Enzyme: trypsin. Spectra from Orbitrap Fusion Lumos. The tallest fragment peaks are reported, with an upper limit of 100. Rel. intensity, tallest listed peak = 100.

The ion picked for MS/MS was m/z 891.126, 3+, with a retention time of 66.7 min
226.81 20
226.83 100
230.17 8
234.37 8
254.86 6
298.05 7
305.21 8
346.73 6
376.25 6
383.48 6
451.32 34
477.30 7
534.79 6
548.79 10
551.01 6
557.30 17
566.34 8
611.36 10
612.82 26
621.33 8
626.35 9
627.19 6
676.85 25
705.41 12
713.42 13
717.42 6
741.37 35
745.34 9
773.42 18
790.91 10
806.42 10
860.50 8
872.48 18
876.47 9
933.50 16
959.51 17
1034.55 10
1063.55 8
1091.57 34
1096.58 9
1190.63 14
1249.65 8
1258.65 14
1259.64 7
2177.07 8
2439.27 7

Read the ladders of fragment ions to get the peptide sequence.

With m/z 891.126 and charge 3+, the precursor has a neutral mass of 2670.356 Da.

y ladder (C-terminus first), start = water + proton (19.018):
y1 451.32: +432.30 = K(+304.21)
y2 566.34: +115.02 = D
y3 713.42: +147.08 = F
y4 876.47: +163.05 = Y
y5 933.50: +57.03 = G
y6 1034.55: +101.05 = T
y7 1091.57: +57.02 = G
y8 1190.63: +99.06 = V
From the final y ion to the full peptide (MH+): 1480.73 = a stretch of undetermined residues

b ions read from the N-terminal end; the starting point is a proton (1.007):
b ion 626.35: +625.34 = a stretch of undetermined residues
b ion 773.42: +147.07 = F
b ion 872.48: +99.06 = V
b ion 959.51: +87.03 = S
b ion 1096.58: +137.07 = H

b 1096.58 plus y 1190.63 differs from the neutral mass plus two protons by 385.16 = a stretch of undetermined residues

Combined: (625.34 Da)FVSH(385.16 Da)VGTGYFDK[TMTpro]. These steps give only the mass of each gap.

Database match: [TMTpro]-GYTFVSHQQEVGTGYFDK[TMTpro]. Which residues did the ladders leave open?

[TMTpro]-GYT weighs 625.340, for the gap of 625.34.
QQE weighs 385.160, for the gap of 385.16.
The peptide's calculated mass is 2670.358 Da.

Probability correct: 0.99
Marked peaks:
* 451.32 = y1
* 566.34 = y2
* 713.42 = y3
* 876.47 = y4
* 933.50 = y5
* 1034.55 = y6
* 1091.57 = y7
* 1190.63 = y8
* 626.35 = b3
* 773.42 = b4
* 872.48 = b5
* 959.51 = b6
* 1096.58 = b7
* 548.79 = b7++
* 612.82 = b8++
* 676.85 = b9++
* 741.37 = b10++
* 790.91 = b11++
* 305.21 = intact tag